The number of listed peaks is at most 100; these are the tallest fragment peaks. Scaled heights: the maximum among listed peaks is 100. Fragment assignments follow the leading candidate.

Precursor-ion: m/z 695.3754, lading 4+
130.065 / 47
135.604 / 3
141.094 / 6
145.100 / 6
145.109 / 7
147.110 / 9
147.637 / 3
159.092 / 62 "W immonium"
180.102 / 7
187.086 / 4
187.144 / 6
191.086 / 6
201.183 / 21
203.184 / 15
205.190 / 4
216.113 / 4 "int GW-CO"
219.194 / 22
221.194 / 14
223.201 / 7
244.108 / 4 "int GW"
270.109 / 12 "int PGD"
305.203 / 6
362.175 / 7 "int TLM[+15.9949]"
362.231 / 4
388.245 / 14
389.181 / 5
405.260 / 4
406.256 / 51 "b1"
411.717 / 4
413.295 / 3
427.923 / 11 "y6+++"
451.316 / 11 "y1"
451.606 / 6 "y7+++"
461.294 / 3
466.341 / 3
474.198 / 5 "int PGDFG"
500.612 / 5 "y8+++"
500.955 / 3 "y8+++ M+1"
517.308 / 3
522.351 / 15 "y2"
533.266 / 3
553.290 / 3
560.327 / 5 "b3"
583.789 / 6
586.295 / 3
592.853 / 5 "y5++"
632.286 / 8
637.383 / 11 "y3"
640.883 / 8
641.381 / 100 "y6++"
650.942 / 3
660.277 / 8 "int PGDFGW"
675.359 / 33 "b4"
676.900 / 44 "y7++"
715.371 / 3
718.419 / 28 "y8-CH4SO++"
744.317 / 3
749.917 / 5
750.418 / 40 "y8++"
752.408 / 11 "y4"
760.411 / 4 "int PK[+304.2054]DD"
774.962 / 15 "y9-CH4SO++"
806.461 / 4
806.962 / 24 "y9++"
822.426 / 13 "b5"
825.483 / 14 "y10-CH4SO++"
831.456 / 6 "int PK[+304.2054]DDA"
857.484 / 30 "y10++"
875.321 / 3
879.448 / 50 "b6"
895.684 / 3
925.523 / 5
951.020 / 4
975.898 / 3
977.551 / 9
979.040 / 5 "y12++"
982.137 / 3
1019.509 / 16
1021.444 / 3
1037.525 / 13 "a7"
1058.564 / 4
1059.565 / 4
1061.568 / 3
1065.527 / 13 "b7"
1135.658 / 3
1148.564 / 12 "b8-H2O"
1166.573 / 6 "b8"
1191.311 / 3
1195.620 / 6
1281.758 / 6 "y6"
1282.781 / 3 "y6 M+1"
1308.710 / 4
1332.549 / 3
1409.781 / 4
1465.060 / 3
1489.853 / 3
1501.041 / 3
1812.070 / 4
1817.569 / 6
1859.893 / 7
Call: [+304.2054]-TPGDFGWTLM[+15.9949]APK[+304.2054]DDAK[+304.2054]
Confidence in the match: 0.99
Modifications: an iTRAQ 8-plex tag on the N-terminus, oxidation on M10, an iTRAQ 8-plex tag on K13 and an iTRAQ 8-plex tag on K17
Theoretical neutral mass: 2777.4826 Da
Mass error: -3.6 ppm
Intensity explained: 64%
Cleavages seen: 15 of 16

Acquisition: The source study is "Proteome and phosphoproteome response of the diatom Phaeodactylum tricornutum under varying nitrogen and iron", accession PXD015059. The origin of the sample is Phaeodactylum tricornutum. Sample details: material: cells; fraction: fraction 3. Analysis was carried out on LTQ Orbitrap Velos.